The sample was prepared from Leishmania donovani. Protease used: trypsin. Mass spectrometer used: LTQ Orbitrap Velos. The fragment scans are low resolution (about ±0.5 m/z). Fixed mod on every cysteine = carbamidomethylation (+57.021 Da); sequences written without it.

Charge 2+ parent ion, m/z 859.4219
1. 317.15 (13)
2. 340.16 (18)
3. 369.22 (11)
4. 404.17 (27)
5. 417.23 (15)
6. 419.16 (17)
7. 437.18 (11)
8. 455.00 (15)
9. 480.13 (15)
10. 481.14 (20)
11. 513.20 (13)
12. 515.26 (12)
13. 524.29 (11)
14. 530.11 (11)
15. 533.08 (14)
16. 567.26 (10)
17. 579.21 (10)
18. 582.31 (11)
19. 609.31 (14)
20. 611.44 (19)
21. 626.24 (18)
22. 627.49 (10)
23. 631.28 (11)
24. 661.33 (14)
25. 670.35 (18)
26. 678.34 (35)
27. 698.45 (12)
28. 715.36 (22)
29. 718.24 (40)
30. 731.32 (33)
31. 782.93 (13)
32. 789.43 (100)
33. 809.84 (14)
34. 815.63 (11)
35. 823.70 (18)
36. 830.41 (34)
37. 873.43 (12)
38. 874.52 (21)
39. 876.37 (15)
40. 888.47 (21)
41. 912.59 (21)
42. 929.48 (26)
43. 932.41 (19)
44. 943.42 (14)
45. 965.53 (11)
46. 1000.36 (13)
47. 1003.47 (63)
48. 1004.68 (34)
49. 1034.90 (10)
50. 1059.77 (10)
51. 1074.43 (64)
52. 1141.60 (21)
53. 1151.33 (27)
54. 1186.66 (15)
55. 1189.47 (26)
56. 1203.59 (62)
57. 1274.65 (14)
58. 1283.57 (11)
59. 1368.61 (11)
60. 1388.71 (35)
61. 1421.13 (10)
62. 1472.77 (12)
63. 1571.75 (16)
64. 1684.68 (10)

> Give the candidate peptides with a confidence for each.
1) SLENAEADVADAQSAVK (very strong, 99%)

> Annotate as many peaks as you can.
317.15 -> y3; 404.17 -> y4; 515.26 -> b5; 626.24 -> b6-H2O; 698.45 -> b7-NH3; 715.36 -> b7; 718.24 -> y7; 789.43 -> y8; 830.41 -> b8; 888.47 -> y9; 929.48 -> b9; 1000.36 -> b10; 1003.47 -> y10; 1074.43 -> y11; 1186.66 -> b12 or y12-NH3; 1203.59 -> y12; 1274.65 -> y13; 1388.71 -> y14; 1472.77 -> b15; 1571.75 -> b16

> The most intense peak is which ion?
m/z 789.43 = y8; the last 8 residues (ADAQSAVK), charge 1+.